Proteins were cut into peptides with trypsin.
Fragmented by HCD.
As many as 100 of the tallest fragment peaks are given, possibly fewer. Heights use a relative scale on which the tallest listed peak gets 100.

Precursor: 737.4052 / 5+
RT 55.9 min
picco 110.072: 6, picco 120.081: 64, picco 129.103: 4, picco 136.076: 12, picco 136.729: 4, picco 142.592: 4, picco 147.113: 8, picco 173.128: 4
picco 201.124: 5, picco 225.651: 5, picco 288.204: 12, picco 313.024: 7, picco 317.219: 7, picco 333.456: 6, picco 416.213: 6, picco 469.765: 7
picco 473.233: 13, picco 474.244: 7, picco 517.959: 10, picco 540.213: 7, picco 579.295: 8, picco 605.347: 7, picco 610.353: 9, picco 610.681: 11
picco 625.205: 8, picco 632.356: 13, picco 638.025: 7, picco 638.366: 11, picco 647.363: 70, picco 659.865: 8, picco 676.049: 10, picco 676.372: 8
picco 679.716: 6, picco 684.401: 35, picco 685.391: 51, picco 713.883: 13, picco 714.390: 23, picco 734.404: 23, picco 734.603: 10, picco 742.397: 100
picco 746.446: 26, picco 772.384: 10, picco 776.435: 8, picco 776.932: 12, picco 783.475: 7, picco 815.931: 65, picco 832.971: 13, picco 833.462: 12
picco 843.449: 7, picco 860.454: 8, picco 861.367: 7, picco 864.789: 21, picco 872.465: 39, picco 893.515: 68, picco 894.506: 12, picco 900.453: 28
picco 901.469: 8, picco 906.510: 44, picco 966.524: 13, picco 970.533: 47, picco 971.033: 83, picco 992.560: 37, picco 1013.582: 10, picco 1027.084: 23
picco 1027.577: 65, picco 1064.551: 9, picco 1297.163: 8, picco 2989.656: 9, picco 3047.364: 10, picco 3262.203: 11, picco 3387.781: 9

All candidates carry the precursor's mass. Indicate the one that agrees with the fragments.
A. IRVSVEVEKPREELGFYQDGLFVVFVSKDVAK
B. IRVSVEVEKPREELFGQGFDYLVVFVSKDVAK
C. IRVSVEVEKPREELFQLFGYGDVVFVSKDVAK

Best fit: C

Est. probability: 99%
Marked peaks:
120.081	immonium F
129.103	y1-H2O
136.076	immonium Y
147.113	y1
201.124	y2-NH3
317.219	y3
517.959	b13(3+)
632.356	y12(2+)
647.363	y6
684.401	b6
713.883	y13(2+)
714.390	y13(2+) M+1
742.397	y14(2+)
746.446	y7
776.435	b13(2+)
776.932	b13(2+) M+1
783.475	b7
815.931	y15(2+)
832.971	b14(2+)
864.789	b22(3+)
872.465	y16(2+)
893.515	y8
894.506	b8-H2O
906.510	b15(2+)
970.533	b16(2+)
971.033	b16(2+) M+1
992.560	y9
1027.084	b17(2+)